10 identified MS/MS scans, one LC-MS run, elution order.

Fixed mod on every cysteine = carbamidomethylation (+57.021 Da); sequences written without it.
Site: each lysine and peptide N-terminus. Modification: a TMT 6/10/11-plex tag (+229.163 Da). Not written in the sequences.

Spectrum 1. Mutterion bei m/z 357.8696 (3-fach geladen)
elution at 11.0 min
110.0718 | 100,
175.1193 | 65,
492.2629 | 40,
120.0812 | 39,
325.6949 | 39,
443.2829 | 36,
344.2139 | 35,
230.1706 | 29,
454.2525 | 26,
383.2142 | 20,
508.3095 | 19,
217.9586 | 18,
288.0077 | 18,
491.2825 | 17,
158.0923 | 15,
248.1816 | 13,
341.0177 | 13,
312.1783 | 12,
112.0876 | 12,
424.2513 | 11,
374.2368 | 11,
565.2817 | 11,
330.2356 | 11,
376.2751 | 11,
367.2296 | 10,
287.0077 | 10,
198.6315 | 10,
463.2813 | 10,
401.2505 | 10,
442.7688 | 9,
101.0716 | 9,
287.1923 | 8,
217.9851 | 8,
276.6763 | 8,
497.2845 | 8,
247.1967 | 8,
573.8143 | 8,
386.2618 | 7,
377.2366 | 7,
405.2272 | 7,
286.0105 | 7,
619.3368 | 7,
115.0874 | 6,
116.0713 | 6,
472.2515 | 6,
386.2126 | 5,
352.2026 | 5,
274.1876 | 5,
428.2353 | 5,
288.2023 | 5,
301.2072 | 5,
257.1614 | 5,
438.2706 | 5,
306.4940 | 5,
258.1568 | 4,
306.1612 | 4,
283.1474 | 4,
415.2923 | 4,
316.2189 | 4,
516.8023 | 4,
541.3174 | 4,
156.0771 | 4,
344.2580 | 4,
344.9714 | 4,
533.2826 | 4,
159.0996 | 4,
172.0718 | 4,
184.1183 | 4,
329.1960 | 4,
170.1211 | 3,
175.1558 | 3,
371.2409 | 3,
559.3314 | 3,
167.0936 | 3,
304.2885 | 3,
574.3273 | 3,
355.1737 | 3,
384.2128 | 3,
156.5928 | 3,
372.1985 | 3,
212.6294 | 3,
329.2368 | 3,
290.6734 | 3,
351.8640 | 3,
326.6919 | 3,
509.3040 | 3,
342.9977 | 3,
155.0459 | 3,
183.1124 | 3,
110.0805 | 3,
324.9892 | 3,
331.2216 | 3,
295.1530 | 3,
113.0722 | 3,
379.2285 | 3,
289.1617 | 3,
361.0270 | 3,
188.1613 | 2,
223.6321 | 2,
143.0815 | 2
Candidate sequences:
- GVGHSMVR, probability 99%
Explained peaks:
175.1193 → y(1)
274.1876 → y(2)
405.2272 → y(3)
492.2629 → y(4)
287.1923 → b(1)
386.2618 → b(2)
443.2829 → b(3)
290.6734 → b(4)^2
158.0923 → y(1)-17
257.1614 → y(2)-17
306.1612 → y(5)-18^2
415.2923 → a(3)
351.8640 → p-18^3
110.0718 → Imm-H
112.0876 → Imm-R-17
230.1706 → cleaved tag

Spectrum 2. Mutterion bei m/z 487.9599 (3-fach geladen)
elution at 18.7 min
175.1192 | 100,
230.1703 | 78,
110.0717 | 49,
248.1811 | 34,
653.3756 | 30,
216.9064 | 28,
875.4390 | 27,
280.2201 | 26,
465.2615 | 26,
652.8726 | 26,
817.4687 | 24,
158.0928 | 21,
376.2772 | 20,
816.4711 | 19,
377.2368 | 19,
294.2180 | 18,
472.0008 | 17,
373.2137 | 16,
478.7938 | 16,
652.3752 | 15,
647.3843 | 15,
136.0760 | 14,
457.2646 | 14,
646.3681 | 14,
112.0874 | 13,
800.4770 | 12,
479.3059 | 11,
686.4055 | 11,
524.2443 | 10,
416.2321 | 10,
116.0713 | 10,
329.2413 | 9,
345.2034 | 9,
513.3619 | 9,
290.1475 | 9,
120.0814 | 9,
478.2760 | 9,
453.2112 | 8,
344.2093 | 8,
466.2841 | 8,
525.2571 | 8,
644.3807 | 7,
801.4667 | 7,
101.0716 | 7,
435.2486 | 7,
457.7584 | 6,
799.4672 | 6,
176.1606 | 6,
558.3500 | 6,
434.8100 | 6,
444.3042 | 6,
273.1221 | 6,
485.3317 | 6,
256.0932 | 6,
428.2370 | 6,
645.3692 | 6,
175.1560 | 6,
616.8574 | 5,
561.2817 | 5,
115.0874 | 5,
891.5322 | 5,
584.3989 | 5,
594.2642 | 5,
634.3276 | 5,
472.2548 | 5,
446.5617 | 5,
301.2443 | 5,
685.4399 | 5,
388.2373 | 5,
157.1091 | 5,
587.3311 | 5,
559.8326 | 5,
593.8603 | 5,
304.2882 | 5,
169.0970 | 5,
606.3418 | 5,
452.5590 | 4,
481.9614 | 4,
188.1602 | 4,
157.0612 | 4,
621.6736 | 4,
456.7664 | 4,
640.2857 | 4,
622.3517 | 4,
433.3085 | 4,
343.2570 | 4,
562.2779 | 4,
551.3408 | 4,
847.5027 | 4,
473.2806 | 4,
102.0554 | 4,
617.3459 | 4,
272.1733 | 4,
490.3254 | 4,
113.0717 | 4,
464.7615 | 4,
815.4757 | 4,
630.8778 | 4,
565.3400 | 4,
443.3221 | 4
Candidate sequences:
- KPALTCGTR, probability 95%
Explained peaks:
175.1192 → y(1)
594.2642 → y(5)
875.4390 → y(8)
294.2180 → b(1)^2
434.8100 → b(4)^2
485.3317 → b(5)^2
565.3400 → b(6)^2
593.8603 → b(7)^2
644.3807 → b(8)^2
157.1091 → y(1)-18
158.0928 → y(1)-17
481.9614 → p-18^3
112.0874 → Imm-R-17
230.1703 → cleaved tag

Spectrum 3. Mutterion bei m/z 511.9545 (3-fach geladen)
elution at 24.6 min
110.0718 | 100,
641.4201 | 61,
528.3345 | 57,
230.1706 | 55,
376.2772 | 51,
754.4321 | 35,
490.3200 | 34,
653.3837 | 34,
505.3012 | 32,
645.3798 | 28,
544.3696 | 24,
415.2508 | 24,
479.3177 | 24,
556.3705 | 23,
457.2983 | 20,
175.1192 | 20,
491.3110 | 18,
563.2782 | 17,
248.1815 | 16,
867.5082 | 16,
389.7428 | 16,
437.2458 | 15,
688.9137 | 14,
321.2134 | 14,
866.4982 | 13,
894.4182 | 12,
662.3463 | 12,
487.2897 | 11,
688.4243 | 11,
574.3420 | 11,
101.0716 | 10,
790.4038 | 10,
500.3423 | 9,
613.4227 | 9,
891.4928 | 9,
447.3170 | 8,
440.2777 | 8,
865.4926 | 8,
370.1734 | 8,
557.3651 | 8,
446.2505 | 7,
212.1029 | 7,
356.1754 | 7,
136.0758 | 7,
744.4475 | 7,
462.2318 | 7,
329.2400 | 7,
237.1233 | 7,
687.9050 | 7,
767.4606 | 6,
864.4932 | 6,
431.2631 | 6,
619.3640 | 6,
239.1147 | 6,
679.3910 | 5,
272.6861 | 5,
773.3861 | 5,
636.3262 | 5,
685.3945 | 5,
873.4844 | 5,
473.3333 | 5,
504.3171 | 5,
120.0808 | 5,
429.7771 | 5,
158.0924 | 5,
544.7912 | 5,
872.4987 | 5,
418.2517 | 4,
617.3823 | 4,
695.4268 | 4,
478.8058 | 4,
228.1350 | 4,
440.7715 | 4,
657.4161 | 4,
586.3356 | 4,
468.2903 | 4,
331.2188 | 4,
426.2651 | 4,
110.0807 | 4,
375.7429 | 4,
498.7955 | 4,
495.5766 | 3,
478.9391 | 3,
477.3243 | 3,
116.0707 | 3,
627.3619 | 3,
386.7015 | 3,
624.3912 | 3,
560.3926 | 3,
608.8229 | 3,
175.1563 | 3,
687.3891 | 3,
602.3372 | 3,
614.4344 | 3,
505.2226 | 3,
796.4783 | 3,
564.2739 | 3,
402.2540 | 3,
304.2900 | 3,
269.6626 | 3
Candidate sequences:
- VGSTAVQVTSAER, probability 90%
Explained peaks:
175.1192 → y(1)
462.2318 → y(4)
563.2782 → y(5)
662.3463 → y(6)
790.4038 → y(7)
329.2400 → b(1)
574.3420 → b(4)
645.3798 → b(5)
744.4475 → b(6)
872.4987 → b(7)
158.0924 → y(1)-17
773.3861 → y(7)-17
386.7015 → y(7)-18^2
627.3619 → b(5)-18
617.3823 → a(5)
101.0716 → Imm-Q
230.1706 → cleaved tag
Likely co-fragmented peptide: GQLIHTYNK (3+, m/z 511.31): y(1) 376.2772, b(2) 415.2508, y(2) 490.3200, b(3) 528.3345, b(4) 641.4201, y(3) 653.3837, y(4) 754.4321, y(5) 891.4928

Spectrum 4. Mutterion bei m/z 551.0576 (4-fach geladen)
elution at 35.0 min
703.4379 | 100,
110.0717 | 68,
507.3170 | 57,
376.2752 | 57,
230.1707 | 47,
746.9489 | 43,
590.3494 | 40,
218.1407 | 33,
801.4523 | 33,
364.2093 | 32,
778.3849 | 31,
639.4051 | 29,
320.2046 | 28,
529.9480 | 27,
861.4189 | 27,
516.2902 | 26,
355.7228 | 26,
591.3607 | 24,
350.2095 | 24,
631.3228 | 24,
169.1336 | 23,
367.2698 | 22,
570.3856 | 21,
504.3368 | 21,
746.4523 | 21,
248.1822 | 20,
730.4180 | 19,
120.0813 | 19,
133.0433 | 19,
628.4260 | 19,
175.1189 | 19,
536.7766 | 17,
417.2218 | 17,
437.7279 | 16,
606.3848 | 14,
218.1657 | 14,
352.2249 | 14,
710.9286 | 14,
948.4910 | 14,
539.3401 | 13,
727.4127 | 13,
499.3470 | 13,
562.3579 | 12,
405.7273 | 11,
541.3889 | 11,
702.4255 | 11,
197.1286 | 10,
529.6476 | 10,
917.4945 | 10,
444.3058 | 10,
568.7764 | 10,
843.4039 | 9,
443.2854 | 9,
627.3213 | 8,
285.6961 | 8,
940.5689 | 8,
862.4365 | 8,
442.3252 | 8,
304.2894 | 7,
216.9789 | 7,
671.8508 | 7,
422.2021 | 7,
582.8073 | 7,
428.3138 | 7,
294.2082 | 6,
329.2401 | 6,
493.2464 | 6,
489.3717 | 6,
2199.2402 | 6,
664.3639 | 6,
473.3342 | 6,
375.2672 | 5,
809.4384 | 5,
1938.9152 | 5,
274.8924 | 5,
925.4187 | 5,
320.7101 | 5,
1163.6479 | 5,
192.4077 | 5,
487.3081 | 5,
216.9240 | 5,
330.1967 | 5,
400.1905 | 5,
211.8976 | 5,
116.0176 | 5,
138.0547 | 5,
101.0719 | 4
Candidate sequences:
- VLVSPTNPPGATSSCQK, probability 90%
Explained peaks:
376.2752 → y(1)
504.3368 → y(2)
664.3639 → y(3)
582.8073 → y(9)^2
631.3228 → y(10)^2
329.2401 → b(1)
442.3252 → b(2)
541.3889 → b(3)
628.4260 → b(4)
940.5689 → b(7)
487.3081 → y(2)-17
778.3849 → y(13)-18^2
101.0719 → Imm-Q
133.0433 → Imm-C(cam)
230.1707 → cleaved tag
Likely co-fragmented peptide: VNFHM[+15.9949]FDVGGQR (3+, m/z 551.28): y(1) 175.1189, y(4) 417.2218, b(2) 443.2854, y(5) 516.2902, b(3) 590.3494, b(4) 727.4127, y(8) 925.4187

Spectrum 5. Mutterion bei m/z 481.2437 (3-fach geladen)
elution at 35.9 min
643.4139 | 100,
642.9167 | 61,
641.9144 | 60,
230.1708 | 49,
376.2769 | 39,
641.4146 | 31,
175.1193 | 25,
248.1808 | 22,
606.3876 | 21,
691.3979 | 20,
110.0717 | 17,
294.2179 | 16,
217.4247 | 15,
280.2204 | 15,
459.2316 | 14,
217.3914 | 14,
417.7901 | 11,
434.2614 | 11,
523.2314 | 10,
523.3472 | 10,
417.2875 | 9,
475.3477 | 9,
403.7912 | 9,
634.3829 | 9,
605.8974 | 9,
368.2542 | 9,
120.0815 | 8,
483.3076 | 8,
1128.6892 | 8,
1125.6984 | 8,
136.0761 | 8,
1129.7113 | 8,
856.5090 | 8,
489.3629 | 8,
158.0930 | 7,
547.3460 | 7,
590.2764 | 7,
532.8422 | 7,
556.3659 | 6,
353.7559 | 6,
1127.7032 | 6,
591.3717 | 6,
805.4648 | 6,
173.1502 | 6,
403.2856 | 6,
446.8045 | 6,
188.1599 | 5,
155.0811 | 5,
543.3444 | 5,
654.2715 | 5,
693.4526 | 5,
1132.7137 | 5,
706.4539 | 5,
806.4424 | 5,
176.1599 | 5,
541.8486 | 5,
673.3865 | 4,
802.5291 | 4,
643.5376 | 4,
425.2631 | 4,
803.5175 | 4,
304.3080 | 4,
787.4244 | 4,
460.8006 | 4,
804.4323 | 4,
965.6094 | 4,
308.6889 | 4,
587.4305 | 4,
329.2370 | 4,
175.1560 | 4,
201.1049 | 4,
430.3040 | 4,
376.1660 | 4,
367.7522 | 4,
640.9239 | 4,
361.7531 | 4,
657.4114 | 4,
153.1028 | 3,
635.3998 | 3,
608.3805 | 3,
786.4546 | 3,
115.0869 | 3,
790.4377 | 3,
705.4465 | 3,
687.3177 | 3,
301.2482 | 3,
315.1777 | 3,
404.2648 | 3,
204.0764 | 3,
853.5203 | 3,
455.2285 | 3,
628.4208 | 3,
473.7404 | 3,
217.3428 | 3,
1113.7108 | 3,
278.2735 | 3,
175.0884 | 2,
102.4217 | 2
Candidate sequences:
- GFLSGPMGSGM[+15.9949]R, probability 85%
Explained peaks:
175.1193 → y(1)
523.2314 → y(5)
654.2715 → y(6)
376.1660 → y(7)^2
434.2614 → b(2)
547.3460 → b(3)
634.3829 → b(4)
691.3979 → b(5)
158.0930 → y(1)-17
315.1777 → y(3)-64
459.2316 → y(5)-64
590.2764 → y(6)-64
673.3865 → b(5)-18
606.3876 → a(4)
120.0815 → Imm-F
230.1708 → cleaved tag

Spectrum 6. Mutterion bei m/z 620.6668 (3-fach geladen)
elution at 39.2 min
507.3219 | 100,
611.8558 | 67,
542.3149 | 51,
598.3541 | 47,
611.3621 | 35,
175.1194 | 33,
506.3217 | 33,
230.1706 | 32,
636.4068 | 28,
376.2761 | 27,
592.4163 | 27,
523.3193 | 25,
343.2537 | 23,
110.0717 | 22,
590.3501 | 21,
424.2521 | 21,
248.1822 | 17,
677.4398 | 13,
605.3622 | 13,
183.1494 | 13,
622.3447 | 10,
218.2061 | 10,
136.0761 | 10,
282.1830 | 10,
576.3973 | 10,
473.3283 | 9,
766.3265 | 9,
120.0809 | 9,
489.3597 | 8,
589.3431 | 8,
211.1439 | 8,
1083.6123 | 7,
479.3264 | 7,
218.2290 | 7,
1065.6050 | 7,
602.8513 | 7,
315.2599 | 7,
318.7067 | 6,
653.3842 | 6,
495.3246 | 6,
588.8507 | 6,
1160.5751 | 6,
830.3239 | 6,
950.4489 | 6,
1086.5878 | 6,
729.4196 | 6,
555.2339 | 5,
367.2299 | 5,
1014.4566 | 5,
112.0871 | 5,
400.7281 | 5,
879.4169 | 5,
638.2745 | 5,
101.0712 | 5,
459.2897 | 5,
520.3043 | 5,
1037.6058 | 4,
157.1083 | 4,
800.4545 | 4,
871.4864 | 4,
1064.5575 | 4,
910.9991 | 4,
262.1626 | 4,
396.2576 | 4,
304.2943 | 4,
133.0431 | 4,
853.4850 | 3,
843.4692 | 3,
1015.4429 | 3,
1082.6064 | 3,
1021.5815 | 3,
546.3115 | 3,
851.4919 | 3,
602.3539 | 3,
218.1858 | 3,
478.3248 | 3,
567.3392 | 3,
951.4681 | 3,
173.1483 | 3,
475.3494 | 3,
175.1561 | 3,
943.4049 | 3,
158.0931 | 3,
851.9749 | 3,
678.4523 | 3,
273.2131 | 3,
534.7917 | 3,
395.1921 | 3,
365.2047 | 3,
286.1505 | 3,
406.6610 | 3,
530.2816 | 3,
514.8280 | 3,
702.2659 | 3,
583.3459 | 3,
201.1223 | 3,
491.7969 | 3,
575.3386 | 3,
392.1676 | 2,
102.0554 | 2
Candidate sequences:
- GHVLPLALQM[+15.9949]YGCR, probability 99%
Explained peaks:
175.1194 → y(1)
392.1676 → y(3)
555.2339 → y(4)
702.2659 → y(5)
830.3239 → y(6)
943.4049 → y(7)
1014.4566 → y(8)
424.2521 → b(2)
523.3193 → b(3)
262.1626 → b(3)^2
636.4068 → b(4)
318.7067 → b(4)^2
367.2299 → b(5)^2
459.2897 → b(7)^2
653.3842 → b(10)^2
157.1083 → y(1)-18
158.0931 → y(1)-17
638.2745 → y(5)-64
766.3265 → y(6)-64
879.4169 → y(7)-64
950.4489 → y(8)-64
396.2576 → a(2)
495.3246 → a(3)
101.0712 → Imm-Q
110.0717 → Imm-H
112.0871 → Imm-R-17
133.0431 → Imm-C(cam)
136.0761 → Imm-Y
230.1706 → cleaved tag

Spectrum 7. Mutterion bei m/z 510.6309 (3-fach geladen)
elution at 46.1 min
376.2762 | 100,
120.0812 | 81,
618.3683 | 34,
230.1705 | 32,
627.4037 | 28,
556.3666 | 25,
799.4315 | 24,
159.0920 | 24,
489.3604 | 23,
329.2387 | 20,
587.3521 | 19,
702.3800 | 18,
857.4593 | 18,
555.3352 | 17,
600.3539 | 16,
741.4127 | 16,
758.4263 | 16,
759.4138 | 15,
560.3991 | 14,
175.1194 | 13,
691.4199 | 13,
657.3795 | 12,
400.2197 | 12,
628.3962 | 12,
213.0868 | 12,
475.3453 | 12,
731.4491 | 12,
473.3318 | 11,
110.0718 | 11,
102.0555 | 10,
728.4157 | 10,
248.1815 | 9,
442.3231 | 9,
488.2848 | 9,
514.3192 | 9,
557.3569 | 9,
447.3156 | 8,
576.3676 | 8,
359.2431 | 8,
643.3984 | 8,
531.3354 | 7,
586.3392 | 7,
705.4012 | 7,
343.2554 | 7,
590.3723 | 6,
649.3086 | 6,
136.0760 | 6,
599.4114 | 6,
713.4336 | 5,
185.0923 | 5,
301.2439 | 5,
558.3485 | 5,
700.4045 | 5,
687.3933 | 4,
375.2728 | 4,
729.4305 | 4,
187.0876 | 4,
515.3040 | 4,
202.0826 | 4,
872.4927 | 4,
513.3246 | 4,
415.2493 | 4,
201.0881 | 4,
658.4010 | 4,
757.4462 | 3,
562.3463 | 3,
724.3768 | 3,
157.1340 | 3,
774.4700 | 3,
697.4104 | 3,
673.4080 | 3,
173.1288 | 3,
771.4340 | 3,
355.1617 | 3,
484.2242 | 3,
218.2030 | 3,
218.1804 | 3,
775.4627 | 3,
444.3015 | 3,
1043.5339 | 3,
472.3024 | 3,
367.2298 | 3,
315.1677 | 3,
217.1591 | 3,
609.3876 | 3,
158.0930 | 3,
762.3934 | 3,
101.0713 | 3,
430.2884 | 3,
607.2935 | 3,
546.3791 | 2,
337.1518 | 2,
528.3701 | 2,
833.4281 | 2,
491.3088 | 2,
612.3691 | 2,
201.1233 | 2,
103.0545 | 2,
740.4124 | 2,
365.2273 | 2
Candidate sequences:
- LTSSLPDVEALR, probability 99%
Explained peaks:
175.1194 → y(1)
359.2431 → y(3)
488.2848 → y(4)
587.3521 → y(5)
702.3800 → y(6)
799.4315 → y(7)
400.2197 → y(7)^2
343.2554 → b(1)
444.3015 → b(2)
531.3354 → b(3)
618.3683 → b(4)
731.4491 → b(5)
158.0930 → y(1)-17
513.3246 → b(3)-18
600.3539 → b(4)-18
590.3723 → a(4)
102.0555 → Imm-E
230.1705 → cleaved tag

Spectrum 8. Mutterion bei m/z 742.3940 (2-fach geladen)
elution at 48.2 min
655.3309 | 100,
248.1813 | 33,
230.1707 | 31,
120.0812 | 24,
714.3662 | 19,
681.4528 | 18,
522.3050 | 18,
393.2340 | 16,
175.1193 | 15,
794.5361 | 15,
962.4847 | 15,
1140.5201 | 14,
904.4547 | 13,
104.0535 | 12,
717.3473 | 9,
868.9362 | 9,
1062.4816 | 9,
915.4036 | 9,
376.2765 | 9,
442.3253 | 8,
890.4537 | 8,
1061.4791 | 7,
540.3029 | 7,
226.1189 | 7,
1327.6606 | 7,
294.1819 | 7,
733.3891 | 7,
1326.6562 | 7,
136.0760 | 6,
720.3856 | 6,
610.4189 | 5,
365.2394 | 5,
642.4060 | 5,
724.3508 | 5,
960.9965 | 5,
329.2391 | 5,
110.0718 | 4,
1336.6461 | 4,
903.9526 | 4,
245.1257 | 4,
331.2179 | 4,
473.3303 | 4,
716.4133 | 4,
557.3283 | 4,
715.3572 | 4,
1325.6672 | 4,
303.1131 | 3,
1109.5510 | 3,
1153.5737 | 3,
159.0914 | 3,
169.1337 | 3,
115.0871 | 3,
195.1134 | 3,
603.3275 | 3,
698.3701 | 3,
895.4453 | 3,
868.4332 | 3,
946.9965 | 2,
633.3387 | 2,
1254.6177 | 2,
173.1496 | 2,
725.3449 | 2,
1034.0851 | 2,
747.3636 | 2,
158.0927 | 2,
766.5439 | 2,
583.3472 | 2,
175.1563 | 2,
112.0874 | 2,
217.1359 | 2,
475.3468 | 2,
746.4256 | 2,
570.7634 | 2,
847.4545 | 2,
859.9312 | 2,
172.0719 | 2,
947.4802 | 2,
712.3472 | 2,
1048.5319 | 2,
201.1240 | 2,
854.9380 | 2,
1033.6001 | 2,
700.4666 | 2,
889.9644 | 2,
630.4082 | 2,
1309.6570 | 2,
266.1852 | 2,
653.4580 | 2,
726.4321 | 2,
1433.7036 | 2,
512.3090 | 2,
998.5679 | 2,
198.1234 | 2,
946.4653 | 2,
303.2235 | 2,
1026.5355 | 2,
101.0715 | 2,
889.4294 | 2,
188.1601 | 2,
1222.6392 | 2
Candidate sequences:
- TGTNLMDFLSR, probability 99%
Explained peaks:
175.1193 → y(1)
522.3050 → y(4)
1153.5737 → y(10)
331.2179 → b(1)
603.3275 → b(4)
716.4133 → b(5)
847.4545 → b(6)
962.4847 → b(7)
1109.5510 → b(8)
1222.6392 → b(9)
1309.6570 → b(10)
158.0927 → y(1)-17
245.1257 → y(2)-17
303.2235 → a(1)
733.3891 → p-18^2
104.0535 → Imm-M
112.0874 → Imm-R-17
120.0812 → Imm-F
230.1707 → cleaved tag

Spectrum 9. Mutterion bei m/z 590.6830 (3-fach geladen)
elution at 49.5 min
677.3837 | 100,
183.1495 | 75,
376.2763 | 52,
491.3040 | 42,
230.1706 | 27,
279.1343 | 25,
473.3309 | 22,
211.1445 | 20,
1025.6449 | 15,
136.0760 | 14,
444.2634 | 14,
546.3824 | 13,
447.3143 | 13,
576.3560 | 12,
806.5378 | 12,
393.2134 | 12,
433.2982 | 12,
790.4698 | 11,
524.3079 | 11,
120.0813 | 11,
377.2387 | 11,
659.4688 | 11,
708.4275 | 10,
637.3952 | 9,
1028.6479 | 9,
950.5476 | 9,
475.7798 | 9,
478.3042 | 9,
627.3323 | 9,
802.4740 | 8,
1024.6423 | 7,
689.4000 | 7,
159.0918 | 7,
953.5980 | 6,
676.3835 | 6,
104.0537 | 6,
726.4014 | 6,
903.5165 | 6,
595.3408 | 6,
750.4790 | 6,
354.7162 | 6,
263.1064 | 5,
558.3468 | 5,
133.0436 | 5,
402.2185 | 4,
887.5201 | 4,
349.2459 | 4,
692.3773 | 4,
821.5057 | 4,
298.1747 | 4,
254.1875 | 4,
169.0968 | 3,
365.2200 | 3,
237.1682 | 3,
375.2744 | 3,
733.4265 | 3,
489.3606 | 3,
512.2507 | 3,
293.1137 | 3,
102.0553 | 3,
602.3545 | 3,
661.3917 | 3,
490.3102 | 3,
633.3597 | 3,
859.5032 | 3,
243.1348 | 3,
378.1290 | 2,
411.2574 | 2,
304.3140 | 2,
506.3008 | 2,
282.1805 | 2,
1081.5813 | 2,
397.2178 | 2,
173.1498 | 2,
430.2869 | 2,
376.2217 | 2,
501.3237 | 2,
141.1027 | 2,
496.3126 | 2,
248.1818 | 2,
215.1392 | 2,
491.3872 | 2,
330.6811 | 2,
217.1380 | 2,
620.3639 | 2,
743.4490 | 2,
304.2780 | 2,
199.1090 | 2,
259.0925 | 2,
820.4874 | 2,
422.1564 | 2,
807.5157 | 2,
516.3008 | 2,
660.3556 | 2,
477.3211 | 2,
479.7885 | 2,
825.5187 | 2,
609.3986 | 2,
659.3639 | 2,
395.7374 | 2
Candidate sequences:
- HLDLIEMLEAK, probability 99%
Explained peaks:
376.2763 → y(1)
447.3143 → y(2)
576.3560 → y(3)
820.4874 → y(5)
595.3408 → b(3)
298.1747 → b(3)^2
708.4275 → b(4)
354.7162 → b(4)^2
821.5057 → b(5)
411.2574 → b(5)^2
950.5476 → b(6)
475.7798 → b(6)^2
1081.5813 → b(7)
430.2869 → y(2)-17
558.3468 → y(3)-18
802.4740 → y(5)-18
102.0553 → Imm-E
104.0537 → Imm-M
230.1706 → cleaved tag

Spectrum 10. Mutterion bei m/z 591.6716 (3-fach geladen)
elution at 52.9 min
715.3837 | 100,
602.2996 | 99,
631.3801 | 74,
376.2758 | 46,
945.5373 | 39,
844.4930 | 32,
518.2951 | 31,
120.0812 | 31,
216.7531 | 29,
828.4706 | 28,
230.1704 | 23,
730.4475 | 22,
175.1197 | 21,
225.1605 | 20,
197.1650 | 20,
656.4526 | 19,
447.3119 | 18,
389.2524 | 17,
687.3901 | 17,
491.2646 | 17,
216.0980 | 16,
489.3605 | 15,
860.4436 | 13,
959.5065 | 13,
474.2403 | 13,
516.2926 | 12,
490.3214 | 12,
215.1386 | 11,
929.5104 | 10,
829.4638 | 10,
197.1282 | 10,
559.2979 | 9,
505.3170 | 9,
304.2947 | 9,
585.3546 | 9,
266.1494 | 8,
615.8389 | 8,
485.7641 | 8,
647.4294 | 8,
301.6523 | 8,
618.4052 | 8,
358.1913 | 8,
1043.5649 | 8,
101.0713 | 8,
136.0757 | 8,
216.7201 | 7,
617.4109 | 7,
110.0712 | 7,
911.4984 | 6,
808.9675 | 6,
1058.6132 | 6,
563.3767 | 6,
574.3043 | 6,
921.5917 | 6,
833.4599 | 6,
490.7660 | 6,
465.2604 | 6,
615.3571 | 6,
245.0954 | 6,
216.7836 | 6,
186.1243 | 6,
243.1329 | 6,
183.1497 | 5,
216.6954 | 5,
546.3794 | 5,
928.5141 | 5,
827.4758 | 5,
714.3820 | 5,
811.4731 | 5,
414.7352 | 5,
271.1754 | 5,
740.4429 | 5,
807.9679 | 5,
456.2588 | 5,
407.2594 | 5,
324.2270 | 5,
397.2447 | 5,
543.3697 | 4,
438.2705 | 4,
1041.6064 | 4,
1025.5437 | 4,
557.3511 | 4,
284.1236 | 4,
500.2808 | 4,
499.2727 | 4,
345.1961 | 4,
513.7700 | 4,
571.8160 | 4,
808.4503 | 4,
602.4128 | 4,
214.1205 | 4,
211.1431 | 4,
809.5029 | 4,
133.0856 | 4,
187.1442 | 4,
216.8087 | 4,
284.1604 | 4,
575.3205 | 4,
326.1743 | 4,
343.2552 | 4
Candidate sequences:
- DEQLLTNVLETLR, probability 99%
Explained peaks:
175.1197 → y(1)
389.2524 → y(3)
518.2951 → y(4)
631.3801 → y(5)
730.4475 → y(6)
844.4930 → y(7)
945.5373 → y(8)
1058.6132 → y(9)
345.1961 → b(1)
474.2403 → b(2)
602.2996 → b(3)
715.3837 → b(4)
828.4706 → b(5)
929.5104 → b(6)
1043.5649 → b(7)
271.1754 → y(2)-17
186.1243 → y(3)-18^2
500.2808 → y(4)-18
928.5141 → y(8)-17
1041.6064 → y(9)-17
911.4984 → b(6)-18
1025.5437 → b(7)-18
574.3043 → a(3)
687.3901 → a(4)
187.1442 → internal-LT-28
197.1282 → internal-LT-18
214.1205 → internal-NV
215.1386 → internal-LT
216.0980 → internal-TN
243.1329 → internal-LE
101.0713 → Imm-Q
230.1704 → cleaved tag
Likely co-fragmented peptide: VLDFEHFLPM[+15.9949]LQTVAK (4+, m/z 591.34): y(1) 376.2758, y(2) 447.3119, y(3) 546.3794, b(3) 557.3511, y(4) 647.4294, b(5) 833.4599

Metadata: Organism(s): Rattus norvegicus. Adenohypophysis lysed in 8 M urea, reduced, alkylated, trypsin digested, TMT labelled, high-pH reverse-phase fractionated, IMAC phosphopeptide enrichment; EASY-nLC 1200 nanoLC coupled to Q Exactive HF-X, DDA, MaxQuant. Conditions of this sample: material: adenohypophysis; multiplexed conditions: negative control and GnRH (gonadorelin) treated. Cleavage enzyme: trypsin. Fragmented using HCD.